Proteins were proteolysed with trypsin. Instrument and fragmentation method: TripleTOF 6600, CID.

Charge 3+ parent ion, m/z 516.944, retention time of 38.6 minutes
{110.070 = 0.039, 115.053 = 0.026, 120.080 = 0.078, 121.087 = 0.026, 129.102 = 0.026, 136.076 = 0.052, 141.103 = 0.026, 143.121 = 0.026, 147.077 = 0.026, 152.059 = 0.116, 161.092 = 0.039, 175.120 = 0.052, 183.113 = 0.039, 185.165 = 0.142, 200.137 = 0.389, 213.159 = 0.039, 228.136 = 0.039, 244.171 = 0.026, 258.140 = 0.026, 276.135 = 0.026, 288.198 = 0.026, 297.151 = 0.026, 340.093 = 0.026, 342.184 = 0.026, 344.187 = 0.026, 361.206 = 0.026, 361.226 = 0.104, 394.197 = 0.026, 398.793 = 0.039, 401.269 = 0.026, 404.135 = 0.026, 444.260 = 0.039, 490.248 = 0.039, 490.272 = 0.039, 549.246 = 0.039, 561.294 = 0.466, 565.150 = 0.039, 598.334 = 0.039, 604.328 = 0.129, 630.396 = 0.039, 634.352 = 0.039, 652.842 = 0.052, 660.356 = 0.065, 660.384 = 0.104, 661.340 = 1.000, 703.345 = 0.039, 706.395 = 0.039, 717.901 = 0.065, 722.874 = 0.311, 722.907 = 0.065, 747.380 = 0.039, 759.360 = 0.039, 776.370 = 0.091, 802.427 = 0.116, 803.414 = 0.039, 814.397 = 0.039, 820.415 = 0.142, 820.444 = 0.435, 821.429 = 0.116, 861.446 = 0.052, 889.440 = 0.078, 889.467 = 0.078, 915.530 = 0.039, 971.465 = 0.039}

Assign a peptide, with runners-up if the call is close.
NINYRDIVAESVR
Match confidence: 99%

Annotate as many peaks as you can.
* 136.076 = imm Y
* 175.120 = y1
* 185.165 = int(IV-CO)
* 200.137 = a2
* 213.159 = int(IV)
* 228.136 = b2
* 342.184 = b3
* 344.187 = y3-NH3
* 361.226 = y3
* 490.272 = y4
* 549.246 = int(NYRD)
* 561.294 = y5
* 604.328 = y10(2+)
* 652.842 = y11-NH3(2+)
* 660.356 = y6
* 661.340 = b5
* 717.901 = y12(2+)
* 759.360 = b6-NH3
* 776.370 = b6
* 889.440 = b7
* 971.465 = b8-NH3

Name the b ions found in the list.
b2, b3, b5, b6 and b7.

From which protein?
Rhamnogalacturonase A/B/Epimerase-like pectate lyase domain-containing protein (G4B88_000741, A0A7J6I2E5), residues 358 to 370 (shared; other genes: 2).

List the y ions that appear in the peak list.
y1, y3, y4, y5, y6, y10 and y12.

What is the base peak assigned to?
m/z 661.340 is b5: the first 5 residues (NINYR), charge 1+.